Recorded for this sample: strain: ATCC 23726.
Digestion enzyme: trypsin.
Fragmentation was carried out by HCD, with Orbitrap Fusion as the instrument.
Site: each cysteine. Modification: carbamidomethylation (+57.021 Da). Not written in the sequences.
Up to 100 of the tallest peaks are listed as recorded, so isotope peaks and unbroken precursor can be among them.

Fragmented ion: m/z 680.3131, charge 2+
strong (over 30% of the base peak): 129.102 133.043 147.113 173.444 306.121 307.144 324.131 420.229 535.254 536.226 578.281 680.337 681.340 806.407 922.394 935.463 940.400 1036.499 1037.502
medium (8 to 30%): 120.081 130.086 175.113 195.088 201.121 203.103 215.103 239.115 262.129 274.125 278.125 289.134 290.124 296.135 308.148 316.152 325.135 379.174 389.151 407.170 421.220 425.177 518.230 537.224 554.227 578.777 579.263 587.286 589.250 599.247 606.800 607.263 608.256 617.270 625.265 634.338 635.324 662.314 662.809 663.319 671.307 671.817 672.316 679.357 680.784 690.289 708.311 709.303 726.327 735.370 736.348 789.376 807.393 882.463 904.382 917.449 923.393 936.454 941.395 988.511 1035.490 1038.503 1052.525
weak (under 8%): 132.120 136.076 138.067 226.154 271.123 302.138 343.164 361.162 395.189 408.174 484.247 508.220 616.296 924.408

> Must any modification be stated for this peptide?
No modification to report.

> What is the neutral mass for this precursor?
Neutral mass: 1358.612 Da; formula: (m/z − 1.00728) × 2.

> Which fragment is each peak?
y2 = 307.144 | y9 = 1036.499 | b3 = 324.131 | y3 = 420.229 | y1 = 147.113 | y4 = 535.254 | y9 isotope = 1037.502 | y1-H2O = 129.102 | y7 = 806.407 | b3-H2O = 306.121 | b9-H2O = 922.394 | b9 = 940.400 | imm C(cam) = 133.043 | y8 = 935.463 | y10-H2O++ = 578.281 | y1-NH3 = 130.086 | b11++ = 607.263 | precursor-H2O++ = 671.307 | b4-H2O = 407.170 | b5 = 554.227 | b6 = 625.265 | y6 = 735.370 | y2-H2O = 289.134 | y4-NH3 = 518.230 | b4 = 425.177 | internal HT = 239.115 | y10++ = 587.286 | y10-H2O++ isotope = 578.777 | internal GH = 195.088 | b9-H2O isotope = 923.393 | y2 isotope = 308.148 | y9 2nd isotope = 1038.503 | a3 = 296.135 | internal LC = 274.125 | internal VD = 215.103 | y7-NH3 = 789.376 | b3 isotope = 325.135 | b10-H2O = 1035.490 | internal DLC = 389.151 | y11-H2O++ = 606.800 | y8-H2O = 917.449 | internal TVD = 316.152 | b4-H2O isotope = 408.174 | internal TEA = 302.138 | y7-NH3++ = 395.189

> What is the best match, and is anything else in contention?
{"EGHTEATVDLCK": 0.99}

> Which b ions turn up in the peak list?
b3, b4, b5, b6, b9 and b11.

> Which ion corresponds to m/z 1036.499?
At m/z 1036.499: y9, corresponding to the last 9 residues (TEATVDLCK), charge 1+.

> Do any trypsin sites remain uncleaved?
None present.

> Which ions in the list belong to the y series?
y1, y2, y3, y4, y6, y7, y8, y9 and y10.